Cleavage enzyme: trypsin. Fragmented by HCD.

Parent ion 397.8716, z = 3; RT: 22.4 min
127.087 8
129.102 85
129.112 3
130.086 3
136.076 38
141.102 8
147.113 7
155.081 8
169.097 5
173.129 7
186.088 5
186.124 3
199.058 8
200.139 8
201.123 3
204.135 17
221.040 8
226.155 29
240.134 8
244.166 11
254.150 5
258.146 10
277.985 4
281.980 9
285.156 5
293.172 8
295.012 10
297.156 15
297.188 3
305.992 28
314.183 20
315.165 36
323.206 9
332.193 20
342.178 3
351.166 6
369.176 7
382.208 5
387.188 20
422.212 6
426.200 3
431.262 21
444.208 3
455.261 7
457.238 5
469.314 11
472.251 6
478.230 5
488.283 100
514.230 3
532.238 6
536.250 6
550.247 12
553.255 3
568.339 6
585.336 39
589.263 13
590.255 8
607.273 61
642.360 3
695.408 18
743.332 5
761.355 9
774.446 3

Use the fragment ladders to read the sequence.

The precursor sits at m/z 397.8716 with charge 3+, so the neutral mass is 1190.593 Da.

The y series goes from the C-terminus, and its starting value is water plus a proton (19.018):
y1 147.113: +128.095 = K
y2 204.135: +57.022 = G
y3 332.193: +128.058 = Q
y4 431.262: +99.069 = V
y5 488.283: +57.021 = G
y6 585.336: +97.053 = P
y7 642.360: +57.024 = G
Gap between the last y ion and the whole peptide (MH+): 549.24 = an unread stretch

b series | from N-terminus | start H+ (1.007):
b2 258.146: +257.139 = tentatively E + K, or R + T, order unknown
b3 387.188: +129.042 = E
b4 550.247: +163.059 = Y
b5 607.273: +57.026 = G

Combined: <gap 257.139>EYGPGVQGK. These steps give only the mass of each gap.

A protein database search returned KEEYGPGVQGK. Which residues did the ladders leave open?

257.139: KE, 257.138 by calculation
The whole peptide comes to 1190.593 Da, against 1190.593 measured.

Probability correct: 99%
Explained peaks: 127.09 -> int. GP-CO, 129.10 -> y1-H2O, 130.09 -> y1-NH3, 136.08 -> imm Y, 147.11 -> y1, 155.08 -> int. GP, 186.09 -> int. QG, 186.12 -> y2-H2O, 204.14 -> y2, 240.13 -> b2-H2O, 254.15 -> int. PGV, 258.15 -> b2, 285.16 -> int. GVQ, 293.17 -> y6^2+, 314.18 -> y3-H2O, 315.17 -> y3-NH3, 332.19 -> y3, 342.18 -> int. GVQG, 369.18 -> b3-H2O, 382.21 -> int. PGVQ, 387.19 -> b3, 431.26 -> y4, 488.28 -> y5, 532.24 -> b4-H2O, 550.25 -> b4, 585.34 -> y6, 589.26 -> b5-H2O, 607.27 -> b5, 642.36 -> y7, 743.33 -> b7-H2O